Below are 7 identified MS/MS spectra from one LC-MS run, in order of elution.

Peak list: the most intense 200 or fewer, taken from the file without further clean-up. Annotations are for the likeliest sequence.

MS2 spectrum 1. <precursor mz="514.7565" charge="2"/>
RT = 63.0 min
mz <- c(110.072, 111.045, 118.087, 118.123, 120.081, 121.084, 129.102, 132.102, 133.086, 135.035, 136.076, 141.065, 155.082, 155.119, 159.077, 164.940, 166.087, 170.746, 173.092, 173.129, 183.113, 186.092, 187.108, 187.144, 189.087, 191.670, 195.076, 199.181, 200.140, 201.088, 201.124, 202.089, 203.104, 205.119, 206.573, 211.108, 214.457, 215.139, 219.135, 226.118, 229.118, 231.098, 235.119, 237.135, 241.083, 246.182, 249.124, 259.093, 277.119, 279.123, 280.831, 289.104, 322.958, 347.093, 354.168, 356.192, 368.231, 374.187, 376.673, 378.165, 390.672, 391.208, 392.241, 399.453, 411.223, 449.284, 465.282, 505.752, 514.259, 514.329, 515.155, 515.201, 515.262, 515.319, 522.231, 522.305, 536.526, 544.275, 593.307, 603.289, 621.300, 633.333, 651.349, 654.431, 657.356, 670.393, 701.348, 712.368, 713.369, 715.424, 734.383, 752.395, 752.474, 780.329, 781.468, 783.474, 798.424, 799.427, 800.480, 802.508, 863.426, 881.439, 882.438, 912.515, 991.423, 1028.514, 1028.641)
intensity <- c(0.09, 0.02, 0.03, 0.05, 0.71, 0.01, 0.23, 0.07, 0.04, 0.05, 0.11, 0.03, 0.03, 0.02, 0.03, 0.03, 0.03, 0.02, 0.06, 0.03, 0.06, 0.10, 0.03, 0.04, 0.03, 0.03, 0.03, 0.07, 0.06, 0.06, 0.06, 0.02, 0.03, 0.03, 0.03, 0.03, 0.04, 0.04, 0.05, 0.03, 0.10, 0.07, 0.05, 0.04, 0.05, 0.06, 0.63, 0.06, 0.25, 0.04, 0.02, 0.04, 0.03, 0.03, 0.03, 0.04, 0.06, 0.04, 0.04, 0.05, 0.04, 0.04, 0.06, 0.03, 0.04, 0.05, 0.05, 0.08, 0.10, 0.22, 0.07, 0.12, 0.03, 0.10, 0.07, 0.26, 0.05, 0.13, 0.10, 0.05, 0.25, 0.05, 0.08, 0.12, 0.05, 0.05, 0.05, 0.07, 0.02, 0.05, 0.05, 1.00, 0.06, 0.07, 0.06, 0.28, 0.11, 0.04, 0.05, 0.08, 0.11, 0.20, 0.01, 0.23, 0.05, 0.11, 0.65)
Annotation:
mz,ion
132.102,y1 +L
368.231,y3 +HV
465.282,y4 +P
522.305,y5 +G
651.349,y6 +E
752.395,y7 +T
881.439,y8 +E
277.119,b2 +FE
378.165,b3 +T
633.333,y6-H2O
734.383,y7-H2O
863.426,y8-H2O
780.329,b7-H2O
390.672,b7-H2O++
249.124,a2
505.752,prec-H2O++
1028.514,prec
155.082,int(GP)
203.104,int(ET-CO)
231.098,int(ET)
235.119,int(PH)
237.135,int(HV)
391.208,int(GPHV)
110.072,imm. H
120.081,imm. F
121.084,imm. F iso1
882.438,y8 iso1
Best hit: FETEGPHVL (almost certain)
Mods: none | Elemental formula: C47H69N11O15 | Precursor mass error: +1.0 ppm | Bonds covered: 7 of 8

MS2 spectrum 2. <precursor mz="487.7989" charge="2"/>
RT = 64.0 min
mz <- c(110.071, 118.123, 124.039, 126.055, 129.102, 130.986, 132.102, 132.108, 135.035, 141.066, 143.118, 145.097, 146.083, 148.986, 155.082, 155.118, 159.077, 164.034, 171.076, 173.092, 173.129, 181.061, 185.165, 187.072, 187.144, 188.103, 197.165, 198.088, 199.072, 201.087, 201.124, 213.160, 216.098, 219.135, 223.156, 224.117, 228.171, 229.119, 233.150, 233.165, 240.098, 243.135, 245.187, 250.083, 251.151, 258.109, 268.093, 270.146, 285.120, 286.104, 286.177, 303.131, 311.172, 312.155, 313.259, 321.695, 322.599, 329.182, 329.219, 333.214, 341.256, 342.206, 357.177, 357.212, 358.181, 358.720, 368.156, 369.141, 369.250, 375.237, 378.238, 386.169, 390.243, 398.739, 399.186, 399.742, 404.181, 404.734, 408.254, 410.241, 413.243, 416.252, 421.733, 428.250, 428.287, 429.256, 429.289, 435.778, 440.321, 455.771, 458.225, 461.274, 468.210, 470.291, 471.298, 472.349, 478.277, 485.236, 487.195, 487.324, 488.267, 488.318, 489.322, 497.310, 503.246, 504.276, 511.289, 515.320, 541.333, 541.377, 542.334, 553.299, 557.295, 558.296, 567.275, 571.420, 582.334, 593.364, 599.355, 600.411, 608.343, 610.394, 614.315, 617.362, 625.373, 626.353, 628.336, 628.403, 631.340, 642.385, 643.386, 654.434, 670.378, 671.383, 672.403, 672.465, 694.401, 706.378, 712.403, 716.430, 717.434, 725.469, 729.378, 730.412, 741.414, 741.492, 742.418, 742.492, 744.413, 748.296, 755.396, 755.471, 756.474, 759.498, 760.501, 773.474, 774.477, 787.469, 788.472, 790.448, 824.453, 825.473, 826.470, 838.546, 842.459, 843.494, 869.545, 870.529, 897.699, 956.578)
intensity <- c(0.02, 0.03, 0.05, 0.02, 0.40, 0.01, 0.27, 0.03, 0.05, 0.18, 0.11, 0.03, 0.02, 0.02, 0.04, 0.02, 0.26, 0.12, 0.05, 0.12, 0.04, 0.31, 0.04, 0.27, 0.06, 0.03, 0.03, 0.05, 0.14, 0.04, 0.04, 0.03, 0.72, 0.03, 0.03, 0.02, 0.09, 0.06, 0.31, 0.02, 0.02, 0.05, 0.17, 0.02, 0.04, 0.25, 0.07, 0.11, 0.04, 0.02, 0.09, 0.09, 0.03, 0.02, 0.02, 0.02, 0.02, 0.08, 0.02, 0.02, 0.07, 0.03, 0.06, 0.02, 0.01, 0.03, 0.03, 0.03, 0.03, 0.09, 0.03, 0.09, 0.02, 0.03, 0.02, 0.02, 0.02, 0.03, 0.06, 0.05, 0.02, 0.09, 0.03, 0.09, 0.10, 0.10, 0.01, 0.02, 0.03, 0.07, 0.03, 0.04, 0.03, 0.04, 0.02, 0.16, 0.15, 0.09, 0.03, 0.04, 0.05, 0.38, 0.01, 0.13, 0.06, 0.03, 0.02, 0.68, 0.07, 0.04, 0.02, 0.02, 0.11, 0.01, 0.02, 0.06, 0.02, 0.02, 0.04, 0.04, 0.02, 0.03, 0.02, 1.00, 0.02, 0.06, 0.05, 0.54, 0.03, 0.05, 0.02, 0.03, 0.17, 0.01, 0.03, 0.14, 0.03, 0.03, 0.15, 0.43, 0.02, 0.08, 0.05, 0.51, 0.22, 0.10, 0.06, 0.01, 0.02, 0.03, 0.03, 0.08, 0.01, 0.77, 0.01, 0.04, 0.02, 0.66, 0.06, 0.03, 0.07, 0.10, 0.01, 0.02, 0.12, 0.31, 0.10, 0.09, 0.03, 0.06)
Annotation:
mz,ion
132.102,y1 +I
245.187,y2 +L
472.349,y4 +KV
571.420,y5 +V
672.465,y6 +T
759.498,y7 +S
216.098,b2 +SQ
303.131,b3 +S
404.181,b4 +T
503.246,b5 +V
631.340,b6 +K
730.412,b7 +V
843.494,b8 +L
741.492,y7-H2O
869.545,y8-H2O
870.529,y8-NH3
198.088,b2-H2O
199.072,b2-NH3
285.120,b3-H2O
286.104,b3-NH3
386.169,b4-H2O
485.236,b5-H2O
614.315,b6-NH3
712.403,b7-H2O
413.243,b8-H2O++
188.103,a2
329.219,int(TVK)
341.256,int(KVL)
416.252,int(STVK)
428.287,int(TVKV)
440.321,int(VKVL)
429.289,int(TVKV) iso1
742.492,y7-H2O iso1
760.501,y7 iso1
Best hit: SQSTVKVLI (almost certain)
Mods: none | Elemental formula: C43H79N11O14 | Precursor mass error: +2.5 ppm | Bonds covered: 7 of 8 | Protein match: Interleukin enhancer-binding factor 2 (ILF2, Q12905)

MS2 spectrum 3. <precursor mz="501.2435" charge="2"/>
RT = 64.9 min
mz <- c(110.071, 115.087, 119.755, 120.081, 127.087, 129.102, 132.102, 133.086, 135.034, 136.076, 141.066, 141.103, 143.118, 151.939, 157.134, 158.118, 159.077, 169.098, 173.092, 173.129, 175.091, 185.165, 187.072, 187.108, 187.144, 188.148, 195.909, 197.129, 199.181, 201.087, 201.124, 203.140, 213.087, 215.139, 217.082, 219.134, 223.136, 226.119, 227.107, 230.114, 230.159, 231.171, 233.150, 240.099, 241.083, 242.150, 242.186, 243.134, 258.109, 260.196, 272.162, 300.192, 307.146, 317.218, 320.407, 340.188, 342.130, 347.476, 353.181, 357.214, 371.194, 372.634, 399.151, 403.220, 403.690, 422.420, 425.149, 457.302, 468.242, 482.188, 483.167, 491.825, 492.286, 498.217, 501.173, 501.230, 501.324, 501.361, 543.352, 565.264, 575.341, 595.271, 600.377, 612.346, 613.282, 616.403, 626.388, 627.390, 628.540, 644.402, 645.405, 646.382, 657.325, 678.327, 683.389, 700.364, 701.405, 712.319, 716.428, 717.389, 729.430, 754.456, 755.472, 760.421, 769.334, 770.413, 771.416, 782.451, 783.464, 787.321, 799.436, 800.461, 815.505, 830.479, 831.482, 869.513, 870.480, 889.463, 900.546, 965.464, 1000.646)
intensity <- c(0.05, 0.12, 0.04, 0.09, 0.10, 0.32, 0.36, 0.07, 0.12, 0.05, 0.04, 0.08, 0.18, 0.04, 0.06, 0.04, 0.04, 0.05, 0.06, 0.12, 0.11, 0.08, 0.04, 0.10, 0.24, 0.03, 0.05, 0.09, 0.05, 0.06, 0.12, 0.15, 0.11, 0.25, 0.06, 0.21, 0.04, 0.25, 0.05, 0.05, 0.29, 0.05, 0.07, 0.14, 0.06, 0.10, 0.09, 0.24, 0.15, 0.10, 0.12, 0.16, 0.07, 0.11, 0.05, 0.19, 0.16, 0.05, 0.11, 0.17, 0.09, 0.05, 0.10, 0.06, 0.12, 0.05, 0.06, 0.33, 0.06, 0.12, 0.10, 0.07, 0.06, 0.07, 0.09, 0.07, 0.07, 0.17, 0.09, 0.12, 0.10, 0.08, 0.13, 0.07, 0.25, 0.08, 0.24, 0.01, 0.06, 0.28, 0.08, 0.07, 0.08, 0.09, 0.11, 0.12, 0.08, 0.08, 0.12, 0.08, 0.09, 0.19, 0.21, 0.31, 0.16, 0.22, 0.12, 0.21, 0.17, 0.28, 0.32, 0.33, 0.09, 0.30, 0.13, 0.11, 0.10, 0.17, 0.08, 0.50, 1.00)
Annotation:
mz,ion
132.102,y1 +L
233.150,y2 +T
258.109,b2 +QE
371.194,b3 +L
468.242,b4 +P
712.319,b6 +DE
769.334,b7 +G
215.139,y2-H2O
272.162,y3-H2O
613.282,y6-H2O
240.099,b2-H2O
241.083,b2-NH3
353.181,b3-H2O
565.264,b5-H2O
230.114,a2
Best hit: QELPDEGTL (highly likely)
Mods: none | Elemental formula: C42H68N10O18 | Precursor mass error: +1.1 ppm | Bonds covered: 6 of 8 | Protein match: Lipopolysaccharide-responsive and beige-like anchor protein (LRBA, P50851)

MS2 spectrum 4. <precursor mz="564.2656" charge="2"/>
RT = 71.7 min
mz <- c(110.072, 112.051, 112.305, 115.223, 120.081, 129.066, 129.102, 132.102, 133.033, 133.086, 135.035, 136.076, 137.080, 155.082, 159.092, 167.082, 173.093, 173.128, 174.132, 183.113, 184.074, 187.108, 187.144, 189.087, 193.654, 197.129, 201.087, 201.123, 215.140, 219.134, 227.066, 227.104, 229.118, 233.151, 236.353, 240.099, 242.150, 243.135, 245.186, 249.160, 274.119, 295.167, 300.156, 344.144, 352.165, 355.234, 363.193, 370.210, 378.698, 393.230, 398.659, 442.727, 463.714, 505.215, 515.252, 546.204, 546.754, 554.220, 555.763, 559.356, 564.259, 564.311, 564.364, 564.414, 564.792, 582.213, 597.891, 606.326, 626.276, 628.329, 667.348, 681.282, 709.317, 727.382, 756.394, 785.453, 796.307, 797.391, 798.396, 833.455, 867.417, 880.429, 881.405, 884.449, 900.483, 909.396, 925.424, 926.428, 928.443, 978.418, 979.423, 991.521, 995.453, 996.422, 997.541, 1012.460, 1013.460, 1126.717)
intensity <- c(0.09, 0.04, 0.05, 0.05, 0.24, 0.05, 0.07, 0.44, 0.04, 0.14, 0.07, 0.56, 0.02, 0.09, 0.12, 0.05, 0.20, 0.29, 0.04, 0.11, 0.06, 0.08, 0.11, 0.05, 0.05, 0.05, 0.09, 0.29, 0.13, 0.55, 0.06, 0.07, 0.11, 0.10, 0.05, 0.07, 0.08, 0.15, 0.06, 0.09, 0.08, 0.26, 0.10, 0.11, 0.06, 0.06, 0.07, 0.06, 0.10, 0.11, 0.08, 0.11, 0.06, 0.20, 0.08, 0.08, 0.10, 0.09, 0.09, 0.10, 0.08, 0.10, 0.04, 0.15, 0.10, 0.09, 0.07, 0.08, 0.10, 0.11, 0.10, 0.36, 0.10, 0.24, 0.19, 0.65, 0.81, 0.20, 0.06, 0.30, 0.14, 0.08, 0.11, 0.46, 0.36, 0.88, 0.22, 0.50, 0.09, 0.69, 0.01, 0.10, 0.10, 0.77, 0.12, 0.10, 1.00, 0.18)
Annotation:
mz,ion
132.102,y1 +L
219.134,y2 +S
201.087,b2 +AE
582.213,b5 +EDH
681.282,b6 +V
796.307,b7 +D
398.659,b7++
909.396,b8 +L
996.422,b9 +S
201.123,y2-H2O
978.418,b9-H2O
173.093,a2
554.220,a5
881.405,a8
110.072,imm. H
979.423,b9-H2O iso1
Best hit: AEEDHVDLSL (almost certain)
Mods: none | Elemental formula: C47H74N12O20 | Precursor mass error: +2.1 ppm | Bonds covered: 6 of 9 | Protein match: Cyclin-dependent kinase inhibitor 1 (CDKN1A, P38936)

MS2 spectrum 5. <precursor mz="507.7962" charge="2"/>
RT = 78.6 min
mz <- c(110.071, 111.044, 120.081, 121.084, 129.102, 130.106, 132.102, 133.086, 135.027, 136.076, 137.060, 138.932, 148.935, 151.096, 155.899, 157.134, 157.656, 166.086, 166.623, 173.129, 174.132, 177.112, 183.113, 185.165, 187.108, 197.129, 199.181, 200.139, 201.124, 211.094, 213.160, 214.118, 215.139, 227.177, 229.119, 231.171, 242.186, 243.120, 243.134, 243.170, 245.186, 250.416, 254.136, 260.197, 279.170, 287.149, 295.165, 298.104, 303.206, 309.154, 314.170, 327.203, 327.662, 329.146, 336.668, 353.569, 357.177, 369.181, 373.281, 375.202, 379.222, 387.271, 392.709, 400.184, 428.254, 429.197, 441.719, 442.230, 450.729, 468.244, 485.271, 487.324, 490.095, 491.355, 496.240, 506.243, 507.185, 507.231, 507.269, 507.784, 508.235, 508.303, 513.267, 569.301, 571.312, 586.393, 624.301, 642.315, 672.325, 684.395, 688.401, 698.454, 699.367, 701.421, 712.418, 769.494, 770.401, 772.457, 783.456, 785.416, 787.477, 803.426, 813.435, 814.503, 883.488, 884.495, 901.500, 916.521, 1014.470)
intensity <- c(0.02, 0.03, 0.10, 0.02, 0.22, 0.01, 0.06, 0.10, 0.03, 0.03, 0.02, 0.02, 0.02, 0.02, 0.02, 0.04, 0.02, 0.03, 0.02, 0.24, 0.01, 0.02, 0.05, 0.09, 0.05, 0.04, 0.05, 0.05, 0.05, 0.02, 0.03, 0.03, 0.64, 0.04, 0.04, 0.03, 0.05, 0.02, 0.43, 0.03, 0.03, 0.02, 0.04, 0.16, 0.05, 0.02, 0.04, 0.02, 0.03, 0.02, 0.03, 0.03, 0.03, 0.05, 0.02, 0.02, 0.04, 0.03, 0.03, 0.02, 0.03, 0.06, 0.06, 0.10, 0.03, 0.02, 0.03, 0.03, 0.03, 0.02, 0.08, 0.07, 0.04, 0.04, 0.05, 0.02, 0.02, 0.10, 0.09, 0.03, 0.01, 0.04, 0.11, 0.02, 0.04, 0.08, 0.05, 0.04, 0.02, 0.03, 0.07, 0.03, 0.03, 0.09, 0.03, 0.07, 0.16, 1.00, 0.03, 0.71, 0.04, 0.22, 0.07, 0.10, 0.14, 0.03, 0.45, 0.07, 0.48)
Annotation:
mz,ion
132.102,y1 +L
260.197,y2 +K
373.281,y3 +I
487.324,y4 +N
586.393,y5 +V
701.421,y6 +D
772.457,y7 +A
901.500,y8 +E
243.134,b2 +LE
314.170,b3 +A
429.197,b4 +D
642.315,b6 +VN
883.488,b8 +IK
242.186,y2-H2O
243.170,y2-NH3
684.395,y6-NH3
624.301,b6-H2O
215.139,a2
327.203,int(VNI)
329.146,int(DVN)
400.184,int(ADVN)
442.230,int(DVNI)
884.495,b8 iso1
Best hit: LEADVNIKL (almost certain)
Mods: none | Elemental formula: C45H79N11O15 | Precursor mass error: +2.1 ppm | Bonds covered: 8 of 8 | Protein match: Signal recognition particle subunit SRP54 (SRP54, P61011)

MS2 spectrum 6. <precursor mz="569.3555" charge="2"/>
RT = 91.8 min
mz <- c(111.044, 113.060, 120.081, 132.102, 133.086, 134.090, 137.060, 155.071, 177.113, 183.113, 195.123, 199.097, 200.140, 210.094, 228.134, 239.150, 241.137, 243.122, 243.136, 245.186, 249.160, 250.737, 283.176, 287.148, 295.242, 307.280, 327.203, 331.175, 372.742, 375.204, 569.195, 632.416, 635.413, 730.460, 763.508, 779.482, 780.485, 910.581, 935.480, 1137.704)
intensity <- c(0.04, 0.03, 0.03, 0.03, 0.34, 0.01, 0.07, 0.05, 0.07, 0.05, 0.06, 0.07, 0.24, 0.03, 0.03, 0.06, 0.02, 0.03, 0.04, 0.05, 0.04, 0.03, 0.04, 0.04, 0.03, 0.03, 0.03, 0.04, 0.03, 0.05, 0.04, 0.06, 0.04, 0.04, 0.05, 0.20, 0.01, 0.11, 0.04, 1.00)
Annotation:
mz,ion
132.102,y1 +L
245.186,y2 +L
635.413,y5 +KVY
763.508,y6 +K
910.581,y7 +F
228.134,b2 +NL
375.204,b3 +F
730.460,b6 +KKV
200.140,a2
1137.704,prec
120.081,imm. F
Best hit: NLFKKVYLL (almost certain)
Mods: none | Elemental formula: C57H92N12O12 | Precursor mass error: +0.6 ppm | Bonds covered: 6 of 8 | Protein match: PCI domain-containing protein 2 (PCID2, Q5JVF3)

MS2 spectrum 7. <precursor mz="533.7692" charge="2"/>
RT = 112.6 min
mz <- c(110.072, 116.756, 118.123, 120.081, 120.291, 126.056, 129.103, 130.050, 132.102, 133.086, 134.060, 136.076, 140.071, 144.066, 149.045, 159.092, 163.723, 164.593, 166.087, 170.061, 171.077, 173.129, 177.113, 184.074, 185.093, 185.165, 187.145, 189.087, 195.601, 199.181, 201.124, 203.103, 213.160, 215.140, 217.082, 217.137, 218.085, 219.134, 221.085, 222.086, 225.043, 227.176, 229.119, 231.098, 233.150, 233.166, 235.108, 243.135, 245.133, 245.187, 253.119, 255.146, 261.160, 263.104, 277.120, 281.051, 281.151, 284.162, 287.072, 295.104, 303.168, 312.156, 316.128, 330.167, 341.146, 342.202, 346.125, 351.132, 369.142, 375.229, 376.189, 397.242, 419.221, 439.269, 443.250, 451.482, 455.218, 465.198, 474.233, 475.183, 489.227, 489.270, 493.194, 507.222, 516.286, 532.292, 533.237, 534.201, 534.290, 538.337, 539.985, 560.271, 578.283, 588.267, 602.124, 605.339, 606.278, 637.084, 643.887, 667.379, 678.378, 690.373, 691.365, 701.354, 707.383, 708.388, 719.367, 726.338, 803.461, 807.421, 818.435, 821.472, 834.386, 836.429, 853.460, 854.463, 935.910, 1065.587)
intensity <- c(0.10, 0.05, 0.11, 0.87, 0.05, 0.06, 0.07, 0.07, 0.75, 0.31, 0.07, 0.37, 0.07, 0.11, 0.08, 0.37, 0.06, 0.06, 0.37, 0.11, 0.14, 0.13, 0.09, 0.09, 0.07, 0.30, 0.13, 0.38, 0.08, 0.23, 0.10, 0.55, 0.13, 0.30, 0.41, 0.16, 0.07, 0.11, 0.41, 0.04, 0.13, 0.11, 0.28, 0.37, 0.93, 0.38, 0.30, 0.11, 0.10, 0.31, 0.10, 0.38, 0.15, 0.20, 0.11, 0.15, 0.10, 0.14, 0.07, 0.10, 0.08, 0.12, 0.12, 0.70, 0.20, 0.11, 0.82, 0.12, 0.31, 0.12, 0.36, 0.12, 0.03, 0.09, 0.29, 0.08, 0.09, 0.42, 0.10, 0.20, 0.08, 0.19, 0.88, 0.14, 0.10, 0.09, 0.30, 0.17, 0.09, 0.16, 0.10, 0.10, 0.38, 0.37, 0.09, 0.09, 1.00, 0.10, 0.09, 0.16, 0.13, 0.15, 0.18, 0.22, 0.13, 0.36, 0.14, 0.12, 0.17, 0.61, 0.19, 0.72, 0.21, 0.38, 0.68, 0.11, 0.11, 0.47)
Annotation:
mz,ion
132.102,y1 +L
233.150,y2 +T
231.098,b2 +TE
346.125,b3 +D
493.194,b4 +F
606.278,b5 +I
719.367,b6 +I
834.386,b7 +D
215.140,y2-H2O
330.167,y3-H2O
443.250,y4-H2O
818.435,y7-H2O
475.183,b4-H2O
588.267,b5-H2O
701.354,b6-H2O
203.103,a2
465.198,a4
578.283,a5
691.365,a6
342.202,int(IID)
376.189,int(DFI)
489.270,int(DFII)
120.081,imm. F
Best hit: TEDFIIDTL (almost certain)
Mods: none | Elemental formula: C48H75N9O18 | Precursor mass error: +0.8 ppm | Bonds covered: 7 of 8 | Protein match: Exosome complex component 10 (EXOSC10, Q01780)

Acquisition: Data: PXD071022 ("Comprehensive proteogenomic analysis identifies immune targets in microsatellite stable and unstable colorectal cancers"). The biological material was derived from Homo sapiens. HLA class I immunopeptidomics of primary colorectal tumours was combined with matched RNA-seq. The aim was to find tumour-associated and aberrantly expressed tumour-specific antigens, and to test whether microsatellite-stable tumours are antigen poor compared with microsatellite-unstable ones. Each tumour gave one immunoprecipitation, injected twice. Sample details: material: primary tumor tissue (colon); clinical group: colorectal adenocarcinoma; extract: HLA class I peptides (W6/32 immunoprecipitation). The spectra come from peptides that were not subjected to protease digestion. What were the spectra measured on? Orbitrap Ascend.